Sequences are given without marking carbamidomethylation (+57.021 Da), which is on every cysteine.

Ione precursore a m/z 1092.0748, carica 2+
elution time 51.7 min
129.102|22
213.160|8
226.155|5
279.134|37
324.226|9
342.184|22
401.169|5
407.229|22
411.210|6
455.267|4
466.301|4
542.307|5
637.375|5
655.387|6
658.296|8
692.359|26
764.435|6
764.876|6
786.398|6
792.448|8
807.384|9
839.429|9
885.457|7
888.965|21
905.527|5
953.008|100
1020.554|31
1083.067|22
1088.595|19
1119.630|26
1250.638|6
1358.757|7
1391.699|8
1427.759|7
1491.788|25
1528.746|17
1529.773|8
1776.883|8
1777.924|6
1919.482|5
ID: MPLLSLHLDVKEN[Deamidated]GEVKPY
Match confidence: confident
Mods: deamidation on N13; Chemical formula: C99H159N23O30S; Mass error: +0.3 ppm; Intensity explained: 78%; Backbone bonds with an ion: 13 of 18; From protein: COMM domain-containing protein 8 (COMMD8, Q9NX08); Protein positions: 138-156; Order not fixed by the main ion series: M1-L3, K11-E12, G14-E15, P18-Y19
Ions assigned:
mz,ion
226.155,internal KP
279.134,y2
324.226,internal PLL
342.184,b3
401.169,internal N[Deamidated]GEV
407.229,y3
455.267,b4
542.307,b5
637.375,b6-H2O
655.387,b6
692.359,y6
764.876,y13^2
792.448,b7
807.384,y7
839.429,b15^2
888.965,b16^2
905.527,b8
953.008,b17^2
1020.554,b9
1083.067,precursor-H2O^2
1119.630,b10
1358.757,b12-H2O
1391.699,y12
1491.788,b13
1528.746,y13

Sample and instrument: The sample analysed here came from Homo sapiens. The fragmentation method was HCD.